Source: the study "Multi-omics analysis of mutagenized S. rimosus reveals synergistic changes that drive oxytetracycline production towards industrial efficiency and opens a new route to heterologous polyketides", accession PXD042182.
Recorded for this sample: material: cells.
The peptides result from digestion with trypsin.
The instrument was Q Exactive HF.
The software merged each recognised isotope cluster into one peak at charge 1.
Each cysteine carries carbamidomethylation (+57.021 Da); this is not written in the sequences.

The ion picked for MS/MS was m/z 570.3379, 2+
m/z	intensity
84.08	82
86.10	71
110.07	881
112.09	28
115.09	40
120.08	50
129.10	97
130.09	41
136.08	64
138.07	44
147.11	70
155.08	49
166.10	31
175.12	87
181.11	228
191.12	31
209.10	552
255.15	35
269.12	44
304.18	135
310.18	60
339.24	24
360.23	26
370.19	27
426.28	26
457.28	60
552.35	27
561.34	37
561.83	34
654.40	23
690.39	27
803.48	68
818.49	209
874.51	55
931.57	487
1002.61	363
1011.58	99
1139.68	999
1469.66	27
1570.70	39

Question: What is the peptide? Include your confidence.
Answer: HALGVRPVYK (0.99)

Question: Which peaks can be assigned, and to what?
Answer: 147.11 is y1 +K, 310.18 is y2 +Y, 818.49 is y7, 931.57 is y8 +L, 1002.61 is y9 +A, 209.10 is b2 +HA, 129.10 is y1-18, 130.09 is y1-17, 304.18 is b3-18, 181.11 is a2, 561.83 is precursor-17^2, 1139.68 is precursor, 426.28 is int(LGVR), 84.08 is immonium K-17, 86.10 is immonium L/I, 110.07 is immonium H, 112.09 is immonium R-17, 136.08 is immonium Y

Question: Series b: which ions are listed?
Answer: b2.

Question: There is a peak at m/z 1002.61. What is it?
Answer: m/z 1002.61 is due to y9, that is, the last 9 residues (ALGVRPVYK), charge 1+.